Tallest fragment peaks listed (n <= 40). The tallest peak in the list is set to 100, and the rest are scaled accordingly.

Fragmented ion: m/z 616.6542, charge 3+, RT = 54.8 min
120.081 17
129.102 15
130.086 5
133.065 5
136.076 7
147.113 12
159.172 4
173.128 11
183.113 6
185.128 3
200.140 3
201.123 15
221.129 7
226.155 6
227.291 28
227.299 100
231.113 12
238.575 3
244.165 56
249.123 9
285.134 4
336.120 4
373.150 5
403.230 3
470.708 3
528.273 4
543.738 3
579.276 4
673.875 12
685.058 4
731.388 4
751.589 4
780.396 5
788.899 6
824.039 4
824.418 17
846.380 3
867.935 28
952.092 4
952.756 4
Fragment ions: 147.11 is y1+ +K, 244.17 is y2+ +P, 579.28 is y5+ +YGD, 673.88 is y12++, 731.39 is y13++ +D, 788.90 is y14++ +D, 824.42 is y15++ +A, 867.94 is y16++ +S, 201.12 is b2+ +LS, 129.10 is y1-H2O+, 130.09 is y1-NH3+, 226.16 is y2-H2O+, 183.11 is b2-H2O+, 173.13 is a2+, 336.12 is int YGD, 136.08 is imm(Y)
Hits:
- LSADDIRGIQSLYGDPK	very high
Modified residues: none; Matched intensity: 46%; Backbone bonds with an ion: 8 of 16; Source protein: Macrophage metalloelastase (MMP12, P39900); Location: 250-266; Precursor neutral mass: 1846.941 Da; Residues whose order the peaks leave open: I6-L12, Y13-D15

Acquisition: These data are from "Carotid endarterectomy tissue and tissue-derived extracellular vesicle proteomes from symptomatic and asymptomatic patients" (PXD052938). Organism(s): Homo sapiens. The peptides result from digestion with trypsin. Acquisition details: instrument Orbitrap Exploris 480, fragmentation HCD.